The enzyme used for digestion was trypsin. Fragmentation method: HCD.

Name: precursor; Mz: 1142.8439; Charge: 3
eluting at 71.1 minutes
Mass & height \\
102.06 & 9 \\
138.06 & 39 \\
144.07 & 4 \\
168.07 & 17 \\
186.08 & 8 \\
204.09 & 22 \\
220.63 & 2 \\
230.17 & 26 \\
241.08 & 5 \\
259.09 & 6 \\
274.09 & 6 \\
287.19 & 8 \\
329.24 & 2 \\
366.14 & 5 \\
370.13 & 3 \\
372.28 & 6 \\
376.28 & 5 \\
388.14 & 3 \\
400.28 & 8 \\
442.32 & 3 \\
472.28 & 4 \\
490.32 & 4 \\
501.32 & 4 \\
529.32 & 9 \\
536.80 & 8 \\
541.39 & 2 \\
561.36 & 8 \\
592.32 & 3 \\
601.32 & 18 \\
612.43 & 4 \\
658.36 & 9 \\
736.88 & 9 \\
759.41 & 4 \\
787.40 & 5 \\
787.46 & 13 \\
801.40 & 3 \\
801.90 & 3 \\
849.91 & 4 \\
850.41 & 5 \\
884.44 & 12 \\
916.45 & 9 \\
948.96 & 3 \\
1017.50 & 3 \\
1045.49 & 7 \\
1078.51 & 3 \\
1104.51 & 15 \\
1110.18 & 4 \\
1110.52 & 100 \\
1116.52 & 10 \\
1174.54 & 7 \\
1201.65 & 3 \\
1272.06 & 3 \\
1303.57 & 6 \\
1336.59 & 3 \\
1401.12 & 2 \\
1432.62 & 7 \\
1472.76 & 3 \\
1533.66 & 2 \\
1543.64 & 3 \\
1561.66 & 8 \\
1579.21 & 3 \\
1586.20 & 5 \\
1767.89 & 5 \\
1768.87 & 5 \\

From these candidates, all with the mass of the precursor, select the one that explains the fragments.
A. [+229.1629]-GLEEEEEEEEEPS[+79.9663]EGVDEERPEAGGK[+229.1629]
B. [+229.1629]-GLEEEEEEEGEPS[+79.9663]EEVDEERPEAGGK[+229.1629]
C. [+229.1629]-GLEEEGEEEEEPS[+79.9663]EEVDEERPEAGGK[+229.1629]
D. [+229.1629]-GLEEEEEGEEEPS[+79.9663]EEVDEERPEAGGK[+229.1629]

Choose A, [+229.1629]-GLEEEEEEEEEPS[+79.9663]EGVDEERPEAGGK[+229.1629]. For the b and y ions, the match counts are 21 for A, 17 for B, 13 for C and 15 for D.

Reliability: high
Assignments: 230.17 -> intact tag | 601.32 -> y9^2+ | 884.44 -> y15-98^2+ | 658.36 -> b4 | 102.06 -> Imm-E | 916.45 -> b6 | 736.88 -> y12^2+ | 529.32 -> b3 | 1561.66 -> b11 | 561.36 -> y4 | 287.19 -> b1 | 536.80 -> y8^2+ | 400.28 -> b2 | 1174.54 -> b8 | 1432.62 -> b10 | 1045.49 -> b7 | 1303.57 -> b9 | 372.28 -> a2 | 376.28 -> y1 | 787.40 -> b5 | 472.28 -> y7^2+ | 490.32 -> y3 | 501.32 -> a3 | 1110.18 -> parent-98^3+ | 759.41 -> a5 | 1201.65 -> y9 | 801.90 -> y13^2+ isotope | 592.32 -> y9-18^2+ | 370.13 -> int(EEE-18) | 801.40 -> y13^2+ | 1017.50 -> a7 | 1472.76 -> y12 | 388.14 -> int(EEE) | 948.96 -> y16-98^2+